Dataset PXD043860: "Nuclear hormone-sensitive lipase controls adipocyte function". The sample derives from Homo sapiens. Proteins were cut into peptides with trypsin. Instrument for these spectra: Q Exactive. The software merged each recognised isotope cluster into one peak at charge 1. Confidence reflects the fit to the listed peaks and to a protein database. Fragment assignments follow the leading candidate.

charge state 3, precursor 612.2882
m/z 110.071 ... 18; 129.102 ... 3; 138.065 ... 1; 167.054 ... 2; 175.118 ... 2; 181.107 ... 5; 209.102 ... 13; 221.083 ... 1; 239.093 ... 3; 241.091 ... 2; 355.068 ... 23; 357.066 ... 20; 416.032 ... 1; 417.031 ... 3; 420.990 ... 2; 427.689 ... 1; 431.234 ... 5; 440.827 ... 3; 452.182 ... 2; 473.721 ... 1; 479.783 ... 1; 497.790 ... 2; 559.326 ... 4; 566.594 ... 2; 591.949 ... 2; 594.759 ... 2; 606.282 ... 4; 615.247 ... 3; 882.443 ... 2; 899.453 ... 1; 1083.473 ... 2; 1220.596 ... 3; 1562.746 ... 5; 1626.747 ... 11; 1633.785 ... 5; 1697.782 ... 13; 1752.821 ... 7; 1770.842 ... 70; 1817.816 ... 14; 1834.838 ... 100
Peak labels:
175.118	y1
431.234	y4
559.326	y5
1220.596	y10
1626.747	y13
1697.782	y14
566.594	y14³⁺
209.102	b2
452.182	b4
615.247	b5
473.721	y8-NH3²⁺
1562.746	y13-CH4SO
1633.785	y14-CH4SO
427.689	b7-H2O²⁺
1083.473	b9-CH4SO
181.107	a2
606.282	parent-H2O³⁺
1834.838	parent
110.071	imm H
ID: HADQYKEQM(+15.99)EKANAR (99%)
Calculated mass: 1833.8428 Da; Precursor mass error: -0.0 ppm; Share of listed intensity explained: 54%; Bonds covered: 7 of 14; Protein: Myosin-10 (MYH10, P35580); Protein positions: 1864-1878; Precursor neutral mass: 1833.843 Da